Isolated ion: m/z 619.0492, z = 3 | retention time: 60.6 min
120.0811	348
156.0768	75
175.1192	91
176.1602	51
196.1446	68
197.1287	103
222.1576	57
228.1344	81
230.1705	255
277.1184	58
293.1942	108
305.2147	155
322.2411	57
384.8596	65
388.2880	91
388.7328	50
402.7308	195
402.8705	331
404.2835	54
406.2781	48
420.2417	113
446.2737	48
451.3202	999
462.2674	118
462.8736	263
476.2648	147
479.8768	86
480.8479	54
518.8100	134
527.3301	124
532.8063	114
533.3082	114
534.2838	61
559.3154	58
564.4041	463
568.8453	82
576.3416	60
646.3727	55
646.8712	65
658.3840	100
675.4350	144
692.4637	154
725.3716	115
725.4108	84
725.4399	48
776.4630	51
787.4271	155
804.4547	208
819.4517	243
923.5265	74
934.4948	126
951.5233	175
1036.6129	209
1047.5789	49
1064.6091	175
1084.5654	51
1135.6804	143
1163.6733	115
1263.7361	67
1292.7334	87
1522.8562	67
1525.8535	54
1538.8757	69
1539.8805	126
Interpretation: (+304.21)-RDVEFLVQLK(+304.21) (prob. 99%)
Modifications: a TMTpro tag on the N-terminus and a TMTpro tag on K10 | Molecular formula: C73[13C]14H145N17[15N]4O22 | Explained intensity: 57% | Bonds covered: 7 of 9 | Source protein: Phosphatidylinositol 5-phosphate 4-kinase type-2 gamma (Pip4k2c, O88370) | Residues: 268-277 | Species: Rattus norvegicus | Observed mass: 1854.126 Da | Residues the ladder does not order: R1-D2, V3-E4
Interpreted peaks:
  120.0811 immonium F
  228.1344 internal VQ
  277.1184 internal EF
  305.2147 tag ion
  402.7308 b4++
  451.3202 y1+
  476.2648 b5++
  532.8063 b6++
  533.3082 b6++ 13C
  559.3154 b2-NH3+
  564.4041 y2+
  576.3416 b2+
  646.3727 b8++
  646.8712 b8++ 13C
  658.3840 b3-NH3+
  675.4350 y3-NH3+
  692.4637 y3+
  776.4630 a4+
  787.4271 b4-NH3+
  804.4547 b4+
  923.5265 a5+
  934.4948 b5-NH3+
  951.5233 b5+
  1036.6129 a6+
  1047.5789 b6-NH3+
  1064.6091 b6+
  1135.6804 a7+
  1163.6733 b7+

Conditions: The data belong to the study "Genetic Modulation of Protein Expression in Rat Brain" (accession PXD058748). Species of origin: Rattus norvegicus. Proteolysis: trypsin. Note that the data were acquired on Orbitrap Fusion with HCD fragmentation.